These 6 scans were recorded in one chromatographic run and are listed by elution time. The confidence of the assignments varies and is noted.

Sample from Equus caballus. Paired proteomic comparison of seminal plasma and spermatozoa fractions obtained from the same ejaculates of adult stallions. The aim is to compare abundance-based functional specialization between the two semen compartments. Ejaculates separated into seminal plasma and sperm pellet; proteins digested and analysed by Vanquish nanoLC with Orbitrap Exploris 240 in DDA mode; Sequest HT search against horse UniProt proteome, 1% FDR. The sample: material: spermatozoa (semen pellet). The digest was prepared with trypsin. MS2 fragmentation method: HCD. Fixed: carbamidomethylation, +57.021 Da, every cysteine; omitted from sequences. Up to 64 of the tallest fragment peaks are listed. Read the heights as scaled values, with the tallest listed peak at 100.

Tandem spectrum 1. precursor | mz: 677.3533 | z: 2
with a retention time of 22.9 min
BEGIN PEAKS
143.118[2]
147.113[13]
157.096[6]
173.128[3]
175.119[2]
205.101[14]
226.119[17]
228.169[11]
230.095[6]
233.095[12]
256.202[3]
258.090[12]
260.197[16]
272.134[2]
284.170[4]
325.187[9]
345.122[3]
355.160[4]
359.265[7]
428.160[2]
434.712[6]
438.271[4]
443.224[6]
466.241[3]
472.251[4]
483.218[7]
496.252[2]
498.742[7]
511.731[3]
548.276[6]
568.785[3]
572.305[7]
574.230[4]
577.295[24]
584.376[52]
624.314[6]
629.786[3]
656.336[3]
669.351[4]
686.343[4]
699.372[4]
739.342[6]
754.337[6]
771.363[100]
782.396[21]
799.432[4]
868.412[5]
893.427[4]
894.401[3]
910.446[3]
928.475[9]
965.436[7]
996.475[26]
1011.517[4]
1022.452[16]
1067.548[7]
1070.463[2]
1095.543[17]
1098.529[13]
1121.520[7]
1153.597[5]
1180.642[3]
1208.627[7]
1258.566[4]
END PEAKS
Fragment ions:
ion	m/z
y1 +K	147.113
y6	572.305
y7 +N	686.343
y8 +L	799.432
y9 +E	928.475
y11^2+ +PQ	577.295
y11-NH3^2+	568.785
a2	173.128
Plausible peptides:
  VTPQELNPSSGPK (confidence 0.85)

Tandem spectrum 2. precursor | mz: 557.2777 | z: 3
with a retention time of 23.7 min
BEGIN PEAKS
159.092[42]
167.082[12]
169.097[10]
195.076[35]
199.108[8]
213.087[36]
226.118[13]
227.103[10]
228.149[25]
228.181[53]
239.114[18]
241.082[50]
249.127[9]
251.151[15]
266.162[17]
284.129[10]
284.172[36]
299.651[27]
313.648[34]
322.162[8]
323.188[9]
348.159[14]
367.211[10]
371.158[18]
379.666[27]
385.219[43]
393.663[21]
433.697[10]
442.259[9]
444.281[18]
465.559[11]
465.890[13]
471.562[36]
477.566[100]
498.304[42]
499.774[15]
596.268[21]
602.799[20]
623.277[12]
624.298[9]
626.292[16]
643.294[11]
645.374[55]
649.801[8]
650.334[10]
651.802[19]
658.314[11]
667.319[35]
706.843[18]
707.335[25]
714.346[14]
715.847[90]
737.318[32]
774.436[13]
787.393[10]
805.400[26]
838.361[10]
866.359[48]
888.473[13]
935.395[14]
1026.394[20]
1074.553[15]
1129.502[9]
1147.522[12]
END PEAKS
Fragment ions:
ion	m/z
y4	444.281
y7 +SDK	774.436
y8 +N	888.473
y9 +W	1074.553
y11^2+ +PQ	650.334
b2 +PA	169.097
b3 +D	284.129
b4 +S	371.158
b6 +PQ	596.268
W immonium	159.092
Plausible peptides:
  PADSPQWNSDKPSLK (confidence 0.90)

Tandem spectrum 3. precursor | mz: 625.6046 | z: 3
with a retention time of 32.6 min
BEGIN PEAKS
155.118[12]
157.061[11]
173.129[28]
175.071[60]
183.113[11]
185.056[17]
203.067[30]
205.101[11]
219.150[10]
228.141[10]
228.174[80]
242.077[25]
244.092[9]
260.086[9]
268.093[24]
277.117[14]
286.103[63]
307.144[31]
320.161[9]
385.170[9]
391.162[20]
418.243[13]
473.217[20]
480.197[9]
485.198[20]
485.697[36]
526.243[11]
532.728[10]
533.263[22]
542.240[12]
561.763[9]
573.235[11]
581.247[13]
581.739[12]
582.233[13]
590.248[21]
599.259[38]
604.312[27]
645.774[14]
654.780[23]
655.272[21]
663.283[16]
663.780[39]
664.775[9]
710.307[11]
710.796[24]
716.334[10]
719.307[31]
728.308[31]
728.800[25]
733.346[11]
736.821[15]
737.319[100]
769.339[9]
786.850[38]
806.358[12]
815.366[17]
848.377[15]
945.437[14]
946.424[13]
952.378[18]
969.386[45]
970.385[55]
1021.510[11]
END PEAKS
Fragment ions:
ion	m/z
y3 +RDK	418.243
y4 +D	533.263
y5 +A	604.312
y6 +E	733.346
y8 +PD[Cation:Al]	969.386
y8^2+	485.198
y11^2+ +ENL	663.283
y12^2+ +F	736.821
b2 +DS	203.067
y6-NH3	716.334
y9-H2O^2+	532.728
y10-NH3^2+	590.248
y11-NH3^2+	654.780
y12-NH3^2+	728.308
b2-H2O	185.056
b3-H2O	286.103
b4-H2O	385.170
a2	175.071
internal FEN	391.162
Plausible peptides:
  DSTVFENLPDEADRDK, carrying an aluminium ion in place of three protons (+23.958 Da) at an undetermined site (confidence 0.90)

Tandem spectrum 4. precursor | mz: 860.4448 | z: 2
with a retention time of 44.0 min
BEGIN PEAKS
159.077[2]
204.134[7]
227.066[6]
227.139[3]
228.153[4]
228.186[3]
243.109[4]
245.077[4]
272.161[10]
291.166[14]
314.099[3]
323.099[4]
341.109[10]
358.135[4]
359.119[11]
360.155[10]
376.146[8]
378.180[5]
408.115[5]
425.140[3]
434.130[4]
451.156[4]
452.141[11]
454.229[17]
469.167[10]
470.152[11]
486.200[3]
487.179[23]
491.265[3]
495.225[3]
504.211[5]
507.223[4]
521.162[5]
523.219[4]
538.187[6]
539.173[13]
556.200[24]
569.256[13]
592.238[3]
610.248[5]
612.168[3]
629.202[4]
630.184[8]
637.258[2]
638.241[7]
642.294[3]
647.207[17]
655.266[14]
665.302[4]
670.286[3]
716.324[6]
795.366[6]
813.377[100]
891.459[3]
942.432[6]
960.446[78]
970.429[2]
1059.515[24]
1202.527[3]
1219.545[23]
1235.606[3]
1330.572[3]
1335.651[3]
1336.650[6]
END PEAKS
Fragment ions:
ion	m/z
y3 +CAK	378.180
y4 +I	491.265
y8	891.459
y12	1335.651
b2 +SA	159.077
b3 +L	272.161
Plausible peptides:
  SALLTDDLTDAIICAK (confidence 0.60)

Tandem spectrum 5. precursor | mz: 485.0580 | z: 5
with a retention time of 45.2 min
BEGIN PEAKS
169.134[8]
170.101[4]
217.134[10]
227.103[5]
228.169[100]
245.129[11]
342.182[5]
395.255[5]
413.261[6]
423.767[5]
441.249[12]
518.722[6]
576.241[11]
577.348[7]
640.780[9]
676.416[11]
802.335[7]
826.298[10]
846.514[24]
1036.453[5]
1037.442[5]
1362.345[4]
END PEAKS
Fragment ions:
ion	m/z
y5	576.241
y7 +PE[Cation:Al]	826.298
y9 +PI	1036.453
y9^2+	518.722
y11^2+ +PF	640.780
b6	577.348
b7 +V	676.416
b8^2+ +L	395.255
b9 +G	846.514
b9^2+	423.767
internal PFP	342.182
internal PVPF	441.249
Plausible peptides:
  AVVHGIVLGVPVPFPIPEPDGCK plus an aluminium ion in place of three protons (+23.958 Da), site not determined (confidence 0.40)

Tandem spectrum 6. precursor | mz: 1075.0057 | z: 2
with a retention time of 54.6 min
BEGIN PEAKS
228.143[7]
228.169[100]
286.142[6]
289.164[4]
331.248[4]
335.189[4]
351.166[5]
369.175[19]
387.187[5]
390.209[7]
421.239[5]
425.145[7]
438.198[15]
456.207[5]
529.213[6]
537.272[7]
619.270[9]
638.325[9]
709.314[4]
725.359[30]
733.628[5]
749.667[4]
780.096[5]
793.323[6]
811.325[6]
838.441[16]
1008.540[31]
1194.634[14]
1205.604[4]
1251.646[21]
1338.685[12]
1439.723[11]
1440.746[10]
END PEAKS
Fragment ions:
ion	m/z
y2 +NR	289.164
y3 +T	390.209
y4 +F	537.272
y5 +T	638.325
y6 +S	725.359
y7 +I	838.441
y9 +GL	1008.540
y10 +W	1194.634
y11 +G	1251.646
y12 +S	1338.685
y13 +T	1439.723
b3 +[Formyl]-LGS	286.142
b4 +T	387.187
b7 +CYT	811.325
b4-H2O	369.175
b5-H2O	529.213
b7-H2O	793.323
internal TCY	425.145
Plausible peptides:
  [Formyl]-LGSTCYTSGWGLISTFTNR (confidence 0.85)